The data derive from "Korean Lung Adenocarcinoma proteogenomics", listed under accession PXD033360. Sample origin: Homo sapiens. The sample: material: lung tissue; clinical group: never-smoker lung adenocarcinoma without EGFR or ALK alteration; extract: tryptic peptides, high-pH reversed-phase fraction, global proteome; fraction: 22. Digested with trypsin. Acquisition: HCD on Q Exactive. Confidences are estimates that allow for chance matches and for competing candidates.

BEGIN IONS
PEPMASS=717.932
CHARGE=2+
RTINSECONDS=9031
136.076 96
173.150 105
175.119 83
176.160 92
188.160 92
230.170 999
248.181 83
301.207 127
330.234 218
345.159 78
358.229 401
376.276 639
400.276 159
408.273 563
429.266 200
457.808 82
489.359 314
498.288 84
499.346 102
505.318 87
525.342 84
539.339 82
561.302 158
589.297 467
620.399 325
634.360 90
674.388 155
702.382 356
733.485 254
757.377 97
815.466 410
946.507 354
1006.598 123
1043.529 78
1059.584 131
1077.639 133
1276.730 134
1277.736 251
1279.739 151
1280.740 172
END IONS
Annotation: y1 +K(tmt) = 376.276; y2 +I = 489.359; y3 +M = 620.399; y4 +L = 733.485; y6 +C(cam)I = 1006.598; y7 +A = 1077.639; b1 +(tmt)-Q = 358.229; b2 +A = 429.266; b3 +C(cam) = 589.297; b4 +I = 702.382; b5 +L = 815.466; b6 +M = 946.507; b7 +I = 1059.584; a1 = 330.234; a3 = 561.302; a4 = 674.388; AC(cam)I internal = 345.159; tag ion = 230.170
Sequence: (tmt)-QAC(cam)ILMIK(tmt)
P(correct): 99%
Other possibilities: none
Molecular formula: C58[13C]8H117N13[15N]2O15S2
Calculated mass: 1433.8504 Da
Backbone bonds with an ion: 7 of 7
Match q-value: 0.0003
Order not shown by the fragments: none